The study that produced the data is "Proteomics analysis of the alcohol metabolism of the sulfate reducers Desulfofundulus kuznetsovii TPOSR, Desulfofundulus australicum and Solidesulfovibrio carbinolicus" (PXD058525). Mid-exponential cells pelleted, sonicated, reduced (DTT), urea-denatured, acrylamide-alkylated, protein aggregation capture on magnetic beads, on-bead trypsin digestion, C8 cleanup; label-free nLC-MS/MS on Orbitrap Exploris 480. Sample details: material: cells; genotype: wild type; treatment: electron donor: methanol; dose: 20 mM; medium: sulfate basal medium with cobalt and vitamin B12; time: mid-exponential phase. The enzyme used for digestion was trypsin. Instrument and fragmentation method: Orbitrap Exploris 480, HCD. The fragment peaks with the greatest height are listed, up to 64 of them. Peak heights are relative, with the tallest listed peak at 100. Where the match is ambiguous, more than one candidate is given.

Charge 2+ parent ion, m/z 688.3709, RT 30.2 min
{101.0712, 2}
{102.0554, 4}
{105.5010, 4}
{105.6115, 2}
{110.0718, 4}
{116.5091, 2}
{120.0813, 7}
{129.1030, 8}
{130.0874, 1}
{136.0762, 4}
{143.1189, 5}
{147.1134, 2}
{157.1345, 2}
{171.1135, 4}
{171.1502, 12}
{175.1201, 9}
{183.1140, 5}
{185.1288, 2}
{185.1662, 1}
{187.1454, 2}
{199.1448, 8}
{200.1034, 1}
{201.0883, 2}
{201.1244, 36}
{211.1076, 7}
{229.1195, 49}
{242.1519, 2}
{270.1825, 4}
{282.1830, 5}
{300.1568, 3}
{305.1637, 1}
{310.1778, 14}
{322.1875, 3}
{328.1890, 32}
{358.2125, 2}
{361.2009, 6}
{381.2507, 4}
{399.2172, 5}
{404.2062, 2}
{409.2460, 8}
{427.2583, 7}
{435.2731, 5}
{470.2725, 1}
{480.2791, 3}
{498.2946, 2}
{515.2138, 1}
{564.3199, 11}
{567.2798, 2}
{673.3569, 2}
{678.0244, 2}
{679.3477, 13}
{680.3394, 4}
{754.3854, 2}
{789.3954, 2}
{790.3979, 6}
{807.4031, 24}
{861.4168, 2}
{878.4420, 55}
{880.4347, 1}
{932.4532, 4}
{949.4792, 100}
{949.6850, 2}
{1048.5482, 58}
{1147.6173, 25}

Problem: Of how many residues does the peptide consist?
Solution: 12 amino acid residues.

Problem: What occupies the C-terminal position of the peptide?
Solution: R, that is, arginine.

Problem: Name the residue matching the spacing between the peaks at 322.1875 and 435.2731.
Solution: The spacing comes out at 113.0856. That corresponds to leucine or isoleucine (L/I), residue mass 113.0841.

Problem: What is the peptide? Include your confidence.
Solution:
1) EVVVAAQDELFR (confidence 99%)

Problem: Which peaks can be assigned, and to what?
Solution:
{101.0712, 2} immonium Q
{102.0554, 4} a1
{105.5010, 4} none
{105.6115, 2} none
{110.0718, 4} none
{116.5091, 2} none
{120.0813, 7} immonium F
{129.1030, 8} none
{130.0874, 1} none
{136.0762, 4} none
{143.1189, 5} internal VA-CO
{147.1134, 2} none
{157.1345, 2} none
{171.1135, 4} internal VA
{171.1502, 12} internal VV-CO
{175.1201, 9} y1
{183.1140, 5} none
{185.1288, 2} none
{185.1662, 1} none
{187.1454, 2} none
{199.1448, 8} internal VV
{200.1034, 1} internal AQ
{201.0883, 2} none
{201.1244, 36} a2
{211.1076, 7} b2-H2O
{229.1195, 49} b2
{242.1519, 2} internal VAA
{270.1825, 4} internal VVA
{282.1830, 5} none
{300.1568, 3} none
{305.1637, 1} y2-NH3
{310.1778, 14} b3-H2O
{322.1875, 3} y2
{328.1890, 32} b3
{358.2125, 2} none
{361.2009, 6} none
{381.2507, 4} none
{399.2172, 5} none
{404.2062, 2} y6++
{409.2460, 8} b4-H2O
{427.2583, 7} b4
{435.2731, 5} y3
{470.2725, 1} none
{480.2791, 3} none
{498.2946, 2} b5
{515.2138, 1} none
{564.3199, 11} y4
{567.2798, 2} none
{673.3569, 2} none
{678.0244, 2} none
{679.3477, 13} y5
{680.3394, 4} none
{754.3854, 2} none
{789.3954, 2} y6-H2O
{790.3979, 6} none
{807.4031, 24} y6
{861.4168, 2} y7-NH3
{878.4420, 55} y7
{880.4347, 1} none
{932.4532, 4} y8-NH3
{949.4792, 100} y8
{949.6850, 2} none
{1048.5482, 58} y9
{1147.6173, 25} y10